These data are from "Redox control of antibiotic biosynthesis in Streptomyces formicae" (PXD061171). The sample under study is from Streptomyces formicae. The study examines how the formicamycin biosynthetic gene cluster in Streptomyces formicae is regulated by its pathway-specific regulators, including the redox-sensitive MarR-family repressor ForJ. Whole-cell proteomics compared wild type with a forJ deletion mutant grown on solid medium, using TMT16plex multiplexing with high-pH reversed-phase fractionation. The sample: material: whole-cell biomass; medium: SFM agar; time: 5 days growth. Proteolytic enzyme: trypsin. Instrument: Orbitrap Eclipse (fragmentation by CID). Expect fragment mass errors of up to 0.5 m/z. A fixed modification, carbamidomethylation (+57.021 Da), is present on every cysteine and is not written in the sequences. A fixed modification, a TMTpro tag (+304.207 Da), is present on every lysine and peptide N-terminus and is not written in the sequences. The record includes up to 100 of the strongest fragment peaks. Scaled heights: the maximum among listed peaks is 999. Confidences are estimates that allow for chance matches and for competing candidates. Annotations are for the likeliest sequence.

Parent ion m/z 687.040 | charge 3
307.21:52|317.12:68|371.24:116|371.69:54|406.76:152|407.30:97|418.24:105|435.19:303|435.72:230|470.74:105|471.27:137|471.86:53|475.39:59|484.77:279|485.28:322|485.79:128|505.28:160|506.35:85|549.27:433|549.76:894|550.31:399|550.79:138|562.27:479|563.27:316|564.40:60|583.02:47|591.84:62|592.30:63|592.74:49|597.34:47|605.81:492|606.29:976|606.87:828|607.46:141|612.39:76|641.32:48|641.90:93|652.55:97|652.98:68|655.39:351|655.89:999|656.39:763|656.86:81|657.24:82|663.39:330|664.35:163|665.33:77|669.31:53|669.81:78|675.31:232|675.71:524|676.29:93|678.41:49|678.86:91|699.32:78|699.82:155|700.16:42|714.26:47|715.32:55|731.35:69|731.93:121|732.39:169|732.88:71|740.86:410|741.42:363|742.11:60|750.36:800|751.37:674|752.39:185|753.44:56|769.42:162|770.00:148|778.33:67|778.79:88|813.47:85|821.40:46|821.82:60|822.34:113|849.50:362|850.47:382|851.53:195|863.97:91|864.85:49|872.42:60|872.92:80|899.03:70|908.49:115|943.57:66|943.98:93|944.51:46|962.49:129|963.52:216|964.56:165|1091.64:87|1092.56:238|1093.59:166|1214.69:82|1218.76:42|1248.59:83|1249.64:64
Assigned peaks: y(3) (317.12); b(4)++ (371.24); b(5)++ (406.76); y(4) (418.24); b(6)++ (435.19); b(2) (475.39); b(7)++ (485.28); y(5) (505.28); b(8)++ (549.76); y(6) (562.27); b(9)++ (606.29); b(3) (612.39); b(10)++ (655.39); y(7) (663.39); y(7) iso1 (664.35); y(8)-H2O (732.39); b(4) (741.42); y(8) (750.36); b(14)++ (821.40); y(17)++ or y(9) (849.50); y(10) (962.49); y(11) (1091.64)
Ranking:
- GLHEAGVELVSTGSTAAR	99%
Chemical formula: C81[13C]7H148N24[15N]2O30; Calculated monoisotopic mass: 2058.1030 Da; Backbone bonds with an ion: 14 of 17; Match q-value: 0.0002; Neutral mass: 2058.098 Da; Residues whose order the peaks leave open: G1-L2, A16-R18